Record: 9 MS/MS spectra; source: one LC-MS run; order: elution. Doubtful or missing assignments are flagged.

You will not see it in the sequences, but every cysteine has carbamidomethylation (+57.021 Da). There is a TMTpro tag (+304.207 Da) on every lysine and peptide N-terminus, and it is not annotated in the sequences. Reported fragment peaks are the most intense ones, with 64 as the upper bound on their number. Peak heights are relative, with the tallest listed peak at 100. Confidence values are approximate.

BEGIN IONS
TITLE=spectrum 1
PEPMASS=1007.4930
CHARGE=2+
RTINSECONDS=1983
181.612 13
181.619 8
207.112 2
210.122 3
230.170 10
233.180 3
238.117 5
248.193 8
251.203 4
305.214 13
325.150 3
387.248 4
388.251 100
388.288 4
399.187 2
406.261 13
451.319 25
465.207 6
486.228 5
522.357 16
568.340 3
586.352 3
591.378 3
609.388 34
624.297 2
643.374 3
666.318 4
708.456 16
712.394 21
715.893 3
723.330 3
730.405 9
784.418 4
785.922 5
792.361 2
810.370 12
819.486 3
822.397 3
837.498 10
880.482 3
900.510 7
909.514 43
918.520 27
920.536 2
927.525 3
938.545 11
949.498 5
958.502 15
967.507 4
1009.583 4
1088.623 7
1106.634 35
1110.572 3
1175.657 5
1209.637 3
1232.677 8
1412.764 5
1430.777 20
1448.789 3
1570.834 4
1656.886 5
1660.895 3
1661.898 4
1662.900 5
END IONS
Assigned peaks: 305.21 [tag ion], 399.19 [int PATE], 451.32 [y1], 486.23 [b1], 522.36 [y2], 586.35 [b3-98], 591.38 [y3-18], 609.39 [y3], 643.37 [b4-98], 666.32 [b3-18], 708.46 [y4], 715.89 [y12-98^2], 810.37 [b5-98], 819.49 [y5-18], 837.50 [y5], 920.54 [y6-18], 938.55 [y6], 958.50 [parent-98^2], 1009.58 [y7], 1088.62 [y8-18], 1106.63 [y8], 1175.66 [y9-98], 1232.68 [y10-98], 1430.78 [y12-98]
Match: T[Phospho]PTGS[Phospho]PATEVSAK
Match confidence: 0.99
Chemical formula: C68[13C]14H140N16[15N]4O33P2
Error: -0.2 ppm
Bonds covered: 9 of 12

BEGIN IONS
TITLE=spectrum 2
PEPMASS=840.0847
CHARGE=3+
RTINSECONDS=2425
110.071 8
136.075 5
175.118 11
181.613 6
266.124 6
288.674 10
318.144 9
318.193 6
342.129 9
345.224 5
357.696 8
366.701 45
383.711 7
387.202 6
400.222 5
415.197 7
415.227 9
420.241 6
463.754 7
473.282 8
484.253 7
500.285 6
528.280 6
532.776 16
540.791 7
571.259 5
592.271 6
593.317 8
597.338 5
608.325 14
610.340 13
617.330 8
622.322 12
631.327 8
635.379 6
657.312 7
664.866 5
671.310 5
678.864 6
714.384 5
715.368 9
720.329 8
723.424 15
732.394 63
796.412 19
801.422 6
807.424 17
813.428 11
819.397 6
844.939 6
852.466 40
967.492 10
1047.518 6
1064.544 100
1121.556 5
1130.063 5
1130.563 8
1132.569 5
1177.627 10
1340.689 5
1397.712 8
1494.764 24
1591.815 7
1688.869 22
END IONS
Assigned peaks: 110.07 [Imm-H], 136.08 [Imm-Y], 175.12 [y1], 266.12 [int HQ], 288.67 [b2^2], 318.14 [int PGY], 342.13 [int PDE], 345.22 [y3], 366.70 [b4-98^2], 415.20 [int PPGY], 415.23 [b5-98^2], 420.24 [b1], 463.75 [b6-98^2], 473.28 [y4], 484.25 [y8^2], 528.28 [int PPGYI], 532.78 [y9^2], 540.79 [b8-98^2], 592.27 [int PDELH], 593.32 [y5-17], 610.34 [y5], 622.32 [b9-98^2], 635.38 [a3], 671.31 [b9^2], 678.86 [b10-98^2], 720.33 [int PDELHQ], 723.42 [y6], 732.39 [b4-98], 796.41 [y14^2], 807.42 [parent-98^3], 844.94 [y15^2], 852.47 [y7], 967.49 [y8], 1047.52 [y9-17], 1064.54 [y9], 1177.63 [y10], 1340.69 [y11], 1397.71 [y12], 1494.76 [y13], 1591.82 [y14], 1688.87 [y15]
Match: DRSS[Phospho]PPPGYIPDELHQVAR
Match confidence: 0.98
Chemical formula: C101[13C]7H170N29[15N]2O36P
Error: -0.6 ppm
Bonds covered: 16 of 18
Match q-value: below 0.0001

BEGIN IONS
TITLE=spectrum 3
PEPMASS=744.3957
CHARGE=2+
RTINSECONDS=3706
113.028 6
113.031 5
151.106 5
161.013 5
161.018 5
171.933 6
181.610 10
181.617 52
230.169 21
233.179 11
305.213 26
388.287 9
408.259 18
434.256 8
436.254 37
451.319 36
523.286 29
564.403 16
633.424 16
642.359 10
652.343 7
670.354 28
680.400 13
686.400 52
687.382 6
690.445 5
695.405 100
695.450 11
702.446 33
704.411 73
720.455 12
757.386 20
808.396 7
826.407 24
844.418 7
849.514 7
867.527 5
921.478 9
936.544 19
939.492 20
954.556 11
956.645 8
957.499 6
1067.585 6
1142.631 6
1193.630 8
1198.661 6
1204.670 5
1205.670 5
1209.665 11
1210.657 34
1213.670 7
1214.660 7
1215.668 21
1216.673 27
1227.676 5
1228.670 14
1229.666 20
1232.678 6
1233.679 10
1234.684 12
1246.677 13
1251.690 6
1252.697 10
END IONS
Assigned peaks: 305.21 [tag ion], 408.26 [a1], 436.25 [b1], 451.32 [y1], 523.29 [b2], 564.40 [y2], 633.42 [y3-98], 642.36 [a3], 652.34 [b3-18], 670.35 [b3], 695.41 [parent-98^2], 720.46 [y4-98], 757.39 [b4], 826.41 [b5-98], 867.53 [y5-98], 939.49 [b6-98], 954.56 [y6-98]
Match: MSFSS[Phospho]LK
Match confidence: 0.99
Chemical formula: C51[13C]14H109N10[15N]4O20PS
Error: +1.1 ppm
Bonds covered: 6 of 6
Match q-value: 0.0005

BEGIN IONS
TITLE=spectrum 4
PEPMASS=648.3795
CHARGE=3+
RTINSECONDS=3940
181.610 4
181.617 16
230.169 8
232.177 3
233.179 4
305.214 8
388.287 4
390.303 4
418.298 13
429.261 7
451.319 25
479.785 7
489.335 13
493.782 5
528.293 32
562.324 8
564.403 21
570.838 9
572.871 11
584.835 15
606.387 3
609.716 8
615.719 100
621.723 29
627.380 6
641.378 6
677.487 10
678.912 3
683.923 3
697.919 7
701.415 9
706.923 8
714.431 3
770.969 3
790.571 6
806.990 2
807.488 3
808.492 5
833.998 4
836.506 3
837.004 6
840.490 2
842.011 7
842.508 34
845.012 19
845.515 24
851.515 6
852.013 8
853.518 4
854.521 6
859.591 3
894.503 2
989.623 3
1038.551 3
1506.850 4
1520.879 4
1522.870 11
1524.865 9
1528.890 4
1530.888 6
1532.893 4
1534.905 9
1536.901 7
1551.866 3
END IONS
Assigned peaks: 305.21 [tag ion], 390.30 [a1], 418.30 [b1], 429.26 [b5^2], 451.32 [y1], 489.34 [b2], 493.78 [b6^2], 528.29 [b7-98^2], 564.40 [y2], 572.87 [y7-98^2], 584.84 [b8-98^2], 615.72 [parent-98^3], 641.38 [b9-98^2], 677.49 [y3], 678.91 [y9-98^2], 697.92 [b10-98^2], 701.42 [b4], 714.43 [y10-98^2], 790.57 [y4], 840.49 [b5-17], 859.59 [y5-98]
Match: LAPDRES[Phospho]LLLK
Match confidence: 0.99
Chemical formula: C72[13C]14H150N17[15N]4O26P
Error: +0.9 ppm
Bonds covered: 9 of 10
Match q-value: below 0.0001

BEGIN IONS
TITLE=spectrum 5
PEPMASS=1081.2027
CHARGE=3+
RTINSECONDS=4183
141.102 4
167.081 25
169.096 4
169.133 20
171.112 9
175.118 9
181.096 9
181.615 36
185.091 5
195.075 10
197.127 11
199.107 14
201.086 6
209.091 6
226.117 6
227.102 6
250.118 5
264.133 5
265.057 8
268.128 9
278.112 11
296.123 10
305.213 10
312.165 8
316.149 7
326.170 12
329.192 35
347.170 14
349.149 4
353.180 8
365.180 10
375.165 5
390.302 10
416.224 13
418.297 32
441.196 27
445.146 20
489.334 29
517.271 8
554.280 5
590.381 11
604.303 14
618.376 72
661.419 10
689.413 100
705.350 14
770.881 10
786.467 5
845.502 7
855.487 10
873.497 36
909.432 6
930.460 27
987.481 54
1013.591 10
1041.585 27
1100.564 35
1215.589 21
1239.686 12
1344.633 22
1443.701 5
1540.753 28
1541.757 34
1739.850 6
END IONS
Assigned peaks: 141.10 [int AP-28], 167.08 [int PS-18], 169.10 [int AP], 169.13 [int PV-28], 171.11 [int LG], 175.12 [y1], 181.10 [int PT-18], 185.09 [int PS], 197.13 [int PV], 199.11 [int PT], 201.09 [int AE], 226.12 [int PQ], 265.06 [int PS[Phospho]], 305.21 [tag ion], 312.17 [y3-17], 326.17 [int PVE], 329.19 [y3], 353.18 [y7^2], 390.30 [a1], 416.22 [y4], 418.30 [b1], 441.20 [int PVED], 489.33 [b2], 517.27 [y5], 554.28 [int PVEDL], 590.38 [a3], 604.30 [y6], 618.38 [b3], 661.42 [a4], 689.41 [b4], 705.35 [y7], 770.88 [y15^2], 786.47 [b5], 845.50 [a6], 855.49 [b6-18], 873.50 [b6], 930.46 [y9], 987.48 [y10], 1013.59 [a8], 1041.59 [b8], 1100.56 [y11], 1215.59 [y12], 1239.69 [b10], 1344.63 [y13], 1443.70 [y14], 1540.75 [y15], 1541.76 [y15 M+1]
Match: LAEAPSPAPTPS[Phospho]PTPVEDLGPQTSTSPGR
Match confidence: 0.50
Alternative assignments: LAEAPSPAPTPSPT[Phospho]PVEDLGPQTSTSPGR (prob. 0.45)

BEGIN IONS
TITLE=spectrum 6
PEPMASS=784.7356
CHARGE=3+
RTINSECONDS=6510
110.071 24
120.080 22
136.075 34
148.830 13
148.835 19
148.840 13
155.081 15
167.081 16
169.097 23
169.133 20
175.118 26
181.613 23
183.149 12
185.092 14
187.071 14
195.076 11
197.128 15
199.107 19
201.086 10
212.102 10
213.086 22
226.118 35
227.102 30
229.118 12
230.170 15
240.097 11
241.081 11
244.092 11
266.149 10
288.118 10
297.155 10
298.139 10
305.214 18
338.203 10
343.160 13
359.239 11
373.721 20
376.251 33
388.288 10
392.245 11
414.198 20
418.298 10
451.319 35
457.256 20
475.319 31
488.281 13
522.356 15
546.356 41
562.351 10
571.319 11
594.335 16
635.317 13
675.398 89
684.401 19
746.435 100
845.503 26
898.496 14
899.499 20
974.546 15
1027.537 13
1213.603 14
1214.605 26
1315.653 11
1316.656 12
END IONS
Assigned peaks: 175.12 [y1], 288.12 [int ETG], 305.21 [tag ion], 359.24 [y3], 376.25 [b1], 475.32 [b2], 488.28 [y4], 546.36 [b3], 571.32 [y5-64], 635.32 [y5], 675.40 [b4], 684.40 [y6-64], 746.44 [b5], 845.50 [b6], 898.50 [y8-64], 974.55 [b7], 1027.54 [y9-64], 1213.60 [y11-64]
Match: AVAEAVETGEEDVIM[Oxidation]EALR
Match confidence: 0.99
Chemical formula: C93[13C]7H167N23[15N]2O37S
Error: -0.1 ppm
Bonds covered: 11 of 18
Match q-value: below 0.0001

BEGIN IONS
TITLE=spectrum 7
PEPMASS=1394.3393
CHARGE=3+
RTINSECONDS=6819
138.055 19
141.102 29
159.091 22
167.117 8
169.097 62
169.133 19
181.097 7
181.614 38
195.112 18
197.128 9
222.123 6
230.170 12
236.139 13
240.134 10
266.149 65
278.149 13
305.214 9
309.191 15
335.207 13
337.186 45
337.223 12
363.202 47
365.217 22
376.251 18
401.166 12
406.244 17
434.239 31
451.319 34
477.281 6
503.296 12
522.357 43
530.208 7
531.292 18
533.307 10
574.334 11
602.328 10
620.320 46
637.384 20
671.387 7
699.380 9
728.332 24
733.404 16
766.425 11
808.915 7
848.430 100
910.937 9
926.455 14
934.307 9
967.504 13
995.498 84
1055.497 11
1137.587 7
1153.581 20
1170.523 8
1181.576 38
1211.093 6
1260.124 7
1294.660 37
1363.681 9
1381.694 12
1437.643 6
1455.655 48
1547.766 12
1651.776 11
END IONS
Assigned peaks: 141.10 [int PA-28], 159.09 [Imm-W], 167.12 [int PP-28], 169.10 [int PA], 169.13 [int PV-28], 195.11 [int PP], 197.13 [int PV], 240.13 [int APA], 266.15 [int PPA], 305.21 [tag ion], 337.19 [int PAPA], 363.20 [int PPPA], 365.22 [int PAPV], 376.25 [b1], 401.17 [int PSTD], 434.24 [int PPAPA], 451.32 [y1], 522.36 [y2], 530.21 [int PSTDE], 531.29 [int PPPAPA], 533.31 [int PAPAPV], 620.32 [b3], 637.38 [y3], 728.33 [y10^2], 733.40 [b4], 766.43 [y4], 848.43 [b5], 926.46 [y5], 967.50 [a6], 995.50 [b6], 1055.50 [y6], 1153.58 [a7], 1170.52 [y7], 1181.58 [b7], 1211.09 [y21^2], 1294.66 [b8], 1363.68 [b9-18], 1381.69 [b9], 1437.64 [y10-18], 1455.66 [y10], 1651.78 [y12]
Match: AEDLDFWLSTT[Phospho]PPPAPAPAPAPVPSTDECEDAK
Match confidence: 0.85
Alternative assignments: AEDLDFWLST[Phospho]TPPPAPAPAPAPVPSTDECEDAK (prob. 0.10)
Chemical formula: C171[13C]14H281N38[15N]4O63PS
Error: +1.8 ppm
Bonds covered: 18 of 32

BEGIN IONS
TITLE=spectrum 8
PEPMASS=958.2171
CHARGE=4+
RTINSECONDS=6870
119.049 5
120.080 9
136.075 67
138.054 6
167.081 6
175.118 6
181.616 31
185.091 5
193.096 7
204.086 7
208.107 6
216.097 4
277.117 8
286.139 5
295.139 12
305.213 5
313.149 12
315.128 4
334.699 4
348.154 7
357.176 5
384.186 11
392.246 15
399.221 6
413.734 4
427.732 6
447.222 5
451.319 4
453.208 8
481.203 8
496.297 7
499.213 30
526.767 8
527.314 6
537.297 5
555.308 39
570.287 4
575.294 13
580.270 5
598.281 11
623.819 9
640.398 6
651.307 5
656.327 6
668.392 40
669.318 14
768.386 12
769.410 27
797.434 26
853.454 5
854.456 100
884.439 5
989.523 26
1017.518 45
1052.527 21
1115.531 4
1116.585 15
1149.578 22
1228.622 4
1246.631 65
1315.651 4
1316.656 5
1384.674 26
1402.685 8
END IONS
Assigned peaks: 120.08 [Imm-F], 136.08 [Imm-Y], 167.08 [int PS-18], 175.12 [y1], 185.09 [int PS], 216.10 [int SQ], 277.12 [int FE], 286.14 [int ADV], 295.14 [int PSQ-18], 305.21 [tag ion], 313.15 [int PSQ], 315.13 [int QAD], 348.15 [int FEA], 357.18 [int ADVA], 384.19 [int PSQA], 392.25 [b1], 447.22 [int YVPS], 496.30 [y4], 499.21 [int PSQAD], 526.77 [y9^2], 527.31 [a2], 537.30 [b2-18], 555.31 [b2], 575.29 [y10^2], 598.28 [int PSQADV], 623.82 [y11^2], 640.40 [a3], 656.33 [y5], 668.39 [b3], 769.41 [y6], 797.43 [b4], 854.46 [b5], 884.44 [y7], 989.52 [a6], 1017.52 [b6], 1052.53 [y9], 1116.59 [b7], 1149.58 [y10], 1228.62 [y11-18], 1246.63 [y11], 1315.65 [y12-98], 1316.66 [y12-98 M+1], 1402.69 [y13-98]
Match: SYIEGYVPSQADVAVFEAVSS[Phospho]PPPADLCHALR
Match confidence: 0.95
Chemical formula: C162[13C]7H259N40[15N]2O55PS
Error: -0.0 ppm
Bonds covered: 15 of 31

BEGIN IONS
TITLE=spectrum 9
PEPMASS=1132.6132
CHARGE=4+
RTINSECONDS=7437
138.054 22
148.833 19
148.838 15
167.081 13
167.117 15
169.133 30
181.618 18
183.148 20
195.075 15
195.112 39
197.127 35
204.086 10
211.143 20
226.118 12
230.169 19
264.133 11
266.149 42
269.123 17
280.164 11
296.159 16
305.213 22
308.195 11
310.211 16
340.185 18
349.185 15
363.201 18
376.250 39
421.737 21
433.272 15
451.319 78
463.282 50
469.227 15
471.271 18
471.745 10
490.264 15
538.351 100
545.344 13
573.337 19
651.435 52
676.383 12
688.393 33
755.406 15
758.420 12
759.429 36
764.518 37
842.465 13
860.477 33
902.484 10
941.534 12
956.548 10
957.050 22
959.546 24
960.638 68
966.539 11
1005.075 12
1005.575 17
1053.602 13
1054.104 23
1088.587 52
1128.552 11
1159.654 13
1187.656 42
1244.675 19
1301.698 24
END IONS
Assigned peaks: 167.12 [int PP-28], 169.13 [int PV-28], 183.15 [int PL-28], 195.11 [int PP], 197.13 [int PV], 211.14 [int PL], 226.12 [int PQ], 266.15 [int PPA], 269.12 [int PGN], 296.16 [int PPT], 305.21 [tag ion], 308.20 [int PPL], 310.21 [int PVL], 340.19 [int PLE], 363.20 [int PPAP], 376.25 [b1], 451.32 [y1], 463.28 [b2], 469.23 [int PLEE], 490.26 [int PPPPT], 538.35 [y2], 573.34 [int PPLPPA], 651.44 [y3], 688.39 [b4], 759.43 [b5], 764.52 [y4], 842.47 [b6-18], 860.48 [b6], 941.53 [b7-18], 956.55 [y15^2], 957.05 [y15^2 M+1], 959.55 [b7], 960.64 [y6], 1005.08 [y16^2], 1005.58 [y16^2 M+1], 1053.60 [y17^2], 1054.10 [y17^2 M+1], 1088.59 [b8], 1159.65 [a9], 1187.66 [b9], 1244.68 [b10], 1301.70 [b11]
Match: ASPQATVEVGGPGNLS[Phospho]PPLPPAPPPPTPLEESTPVLLSK
Match confidence: 0.90
Chemical formula: C190[13C]14H331N44[15N]4O64P
Error: +0.6 ppm
Bonds covered: 18 of 38
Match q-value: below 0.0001

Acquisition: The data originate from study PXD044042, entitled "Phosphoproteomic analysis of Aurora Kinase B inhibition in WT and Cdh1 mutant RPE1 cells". Source species: Homo sapiens. Conditions of this sample: strain: RPE1; material: cells; tmt mix: wild type and Cdh1 mutant, barasertib and untreated. The peptides come from proteins digested with trypsin. Precursors were fragmented using HCD; instrument: Orbitrap Eclipse.